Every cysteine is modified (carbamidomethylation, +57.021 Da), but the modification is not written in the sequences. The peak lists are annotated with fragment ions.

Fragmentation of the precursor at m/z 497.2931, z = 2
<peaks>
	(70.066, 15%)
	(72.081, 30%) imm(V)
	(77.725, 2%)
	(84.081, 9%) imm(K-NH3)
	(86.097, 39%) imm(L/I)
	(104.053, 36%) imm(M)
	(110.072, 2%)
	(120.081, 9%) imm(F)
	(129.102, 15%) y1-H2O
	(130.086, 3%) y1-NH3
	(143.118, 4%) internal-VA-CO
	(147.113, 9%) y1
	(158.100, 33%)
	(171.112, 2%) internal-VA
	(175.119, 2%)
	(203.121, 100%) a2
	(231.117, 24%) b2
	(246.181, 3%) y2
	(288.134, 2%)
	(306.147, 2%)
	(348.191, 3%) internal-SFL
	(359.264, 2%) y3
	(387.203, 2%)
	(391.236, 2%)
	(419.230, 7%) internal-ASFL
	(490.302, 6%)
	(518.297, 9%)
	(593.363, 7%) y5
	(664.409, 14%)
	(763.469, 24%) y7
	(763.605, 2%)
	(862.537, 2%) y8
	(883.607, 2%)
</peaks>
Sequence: MVVASFLVK - firm
Molecular formula: C47H80N10O11S
Calculated mass: 992.5729 Da
Mass error: -1.2 ppm
Intensity explained: 77%
Cleavages seen: 6 of 8
Observed mass: 992.572 Da

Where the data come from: The sample analysed here came from Microbacterium sp. Sample conditions: strain: HG3. Protease used: trypsin. Mass spectrometer: Q Exactive HF.